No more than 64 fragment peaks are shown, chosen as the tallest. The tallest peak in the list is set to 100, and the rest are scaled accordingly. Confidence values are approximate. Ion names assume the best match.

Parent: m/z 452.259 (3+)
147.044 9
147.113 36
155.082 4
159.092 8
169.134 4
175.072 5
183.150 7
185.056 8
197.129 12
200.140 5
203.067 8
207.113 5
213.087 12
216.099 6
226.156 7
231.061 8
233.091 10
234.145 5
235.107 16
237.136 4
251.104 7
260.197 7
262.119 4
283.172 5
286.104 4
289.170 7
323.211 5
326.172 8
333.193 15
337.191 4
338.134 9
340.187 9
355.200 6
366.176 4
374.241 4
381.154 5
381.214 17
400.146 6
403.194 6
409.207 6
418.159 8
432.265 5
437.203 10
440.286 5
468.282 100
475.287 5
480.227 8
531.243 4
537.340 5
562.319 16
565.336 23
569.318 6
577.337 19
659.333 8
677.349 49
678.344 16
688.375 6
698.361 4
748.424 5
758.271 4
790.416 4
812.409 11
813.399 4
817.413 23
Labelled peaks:
y1	147.113
DS-CO internal	175.072
DS-H2O internal	185.056
DS internal	203.067
TN internal	216.099
b2	226.156
y2	260.197
b5^2+	283.172
PID internal	326.172
b3-H2O	337.191
PEI internal	340.187
b3	355.200
y3	374.241
DSTN internal	418.159
a4	440.286
b4	468.282
y4	475.287
a5	537.340
y5	562.319
b5	565.336
y6-H2O	659.333
y6	677.349
Suggested sequence: KPEIPIDSTNIK (0.99)
PTMs: none
Molecular formula: C60H103N15O20
Theoretical neutral mass: 1353.7504 Da
Intensity explained: 50%
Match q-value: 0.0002
Looks chimeric with: YDDFNEHVWK (3+, m/z 451.54): y2 333.193, y3 432.265, y4 569.318, y5 698.361, y6 812.409

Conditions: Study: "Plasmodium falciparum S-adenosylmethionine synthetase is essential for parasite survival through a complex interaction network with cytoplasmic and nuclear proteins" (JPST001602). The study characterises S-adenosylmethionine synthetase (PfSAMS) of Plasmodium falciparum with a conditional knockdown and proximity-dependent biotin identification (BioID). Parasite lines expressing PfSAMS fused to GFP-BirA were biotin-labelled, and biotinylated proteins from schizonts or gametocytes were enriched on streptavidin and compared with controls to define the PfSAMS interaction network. The proteins had been digested by trypsin. Fragmentation | HCD.